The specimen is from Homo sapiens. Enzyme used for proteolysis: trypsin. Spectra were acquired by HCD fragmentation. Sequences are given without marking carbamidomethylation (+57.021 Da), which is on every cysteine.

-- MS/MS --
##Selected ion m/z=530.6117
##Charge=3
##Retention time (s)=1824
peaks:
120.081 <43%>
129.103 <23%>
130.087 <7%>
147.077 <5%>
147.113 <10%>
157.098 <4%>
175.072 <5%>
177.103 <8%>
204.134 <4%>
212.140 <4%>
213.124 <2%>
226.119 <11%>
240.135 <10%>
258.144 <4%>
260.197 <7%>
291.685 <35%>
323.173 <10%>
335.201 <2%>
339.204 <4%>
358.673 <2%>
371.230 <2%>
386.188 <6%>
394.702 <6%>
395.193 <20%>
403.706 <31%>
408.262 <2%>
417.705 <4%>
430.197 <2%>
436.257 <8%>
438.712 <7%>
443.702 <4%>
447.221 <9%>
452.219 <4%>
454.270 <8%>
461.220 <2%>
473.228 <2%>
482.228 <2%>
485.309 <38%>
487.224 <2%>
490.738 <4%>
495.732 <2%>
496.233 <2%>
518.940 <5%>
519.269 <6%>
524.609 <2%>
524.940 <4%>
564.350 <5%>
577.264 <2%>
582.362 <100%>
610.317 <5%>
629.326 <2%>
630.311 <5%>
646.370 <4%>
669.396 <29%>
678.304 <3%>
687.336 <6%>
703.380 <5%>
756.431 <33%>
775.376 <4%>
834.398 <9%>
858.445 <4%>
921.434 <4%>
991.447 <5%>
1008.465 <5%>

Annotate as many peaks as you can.
| m/z | ion |
|---|---|
| 147.113 | y(1) |
| 260.197 | y(2) |
| 485.309 | y(4) |
| 582.362 | y(5) |
| 291.685 | y(5)²⁺ |
| 669.396 | y(6) |
| 335.201 | y(6)²⁺ |
| 756.431 | y(7) |
| 258.144 | b(2) |
| 630.311 | b(5) |
| 687.336 | b(6) |
| 834.398 | b(7) |
| 417.705 | b(7)²⁺ |
| 921.434 | b(8) |
| 461.220 | b(8)²⁺ |
| 1008.465 | b(9) |
| 129.103 | y(1)-H2O |
| 130.087 | y(1)-NH3 |
| 371.230 | y(3)-NH3 |
| 240.135 | b(2)-H2O |
| 452.219 | b(8)-H2O²⁺ |
| 991.447 | b(9)-NH3 |
| 495.732 | b(9)-H2O²⁺ |
| 524.609 | precursor-H2O³⁺ |
| 524.940 | precursor-NH3³⁺ |
| 147.077 | int. SS-CO |
| 175.072 | int. SS |
| 226.119 | int. PQ |
| 323.173 | int. PPQ |
| 339.204 | int. PQI |
| 430.197 | int. KEN[+0.9840]G |
| 436.257 | int. PPQI |
| 120.081 | F immonium |
| 496.233 | b(9)-H2O²⁺+i |

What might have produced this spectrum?
1. KEKEN[+0.9840]GFSSPPQIK, secure

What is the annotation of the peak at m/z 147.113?
The peak at m/z 147.113 is assigned to y(1), which represents the last residue (K), charge 1+.